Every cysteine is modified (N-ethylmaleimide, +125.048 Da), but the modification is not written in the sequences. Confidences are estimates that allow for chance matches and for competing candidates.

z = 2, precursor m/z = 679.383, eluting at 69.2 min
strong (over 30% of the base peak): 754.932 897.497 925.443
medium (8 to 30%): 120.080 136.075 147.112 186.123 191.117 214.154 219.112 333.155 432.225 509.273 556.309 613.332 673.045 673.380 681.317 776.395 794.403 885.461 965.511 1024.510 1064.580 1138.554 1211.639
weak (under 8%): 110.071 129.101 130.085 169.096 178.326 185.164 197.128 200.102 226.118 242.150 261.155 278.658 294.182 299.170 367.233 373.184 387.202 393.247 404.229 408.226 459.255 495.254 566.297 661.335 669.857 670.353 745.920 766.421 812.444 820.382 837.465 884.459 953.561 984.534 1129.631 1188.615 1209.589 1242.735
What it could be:
1. [Gln->pyro-Glu]-QRLGGSALAQVFK, highly likely, 90%
Modifications: cyclisation to pyroglutamate on the N-terminus
Monoisotopic mass: 1356.7514 Da
Bonds covered: 5 of 12
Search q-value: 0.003
Neutral mass: 1356.751 Da
Residues whose order the peaks leave open: Q1-L8
Peak identities:
147.112  y1
294.182  y2
393.247  y3
766.421  b8
837.465  b9
965.511  b10
1064.580  b11
1211.639  b12
129.101  y1-H2O
130.085  y1-NH3
120.080  imm(F)

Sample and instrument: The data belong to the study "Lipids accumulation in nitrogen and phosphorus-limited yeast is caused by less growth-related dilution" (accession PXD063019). The study's record names Yarrowia lipolytica and Rhodotorula toruloides. Conditions of this sample: strain: IFO0880; material: cells; method: label-free data-dependent acquisition, Orbitrap Fusion Lumos. Peptides were produced with trypsin as the protease. Fragmentation technique: HCD.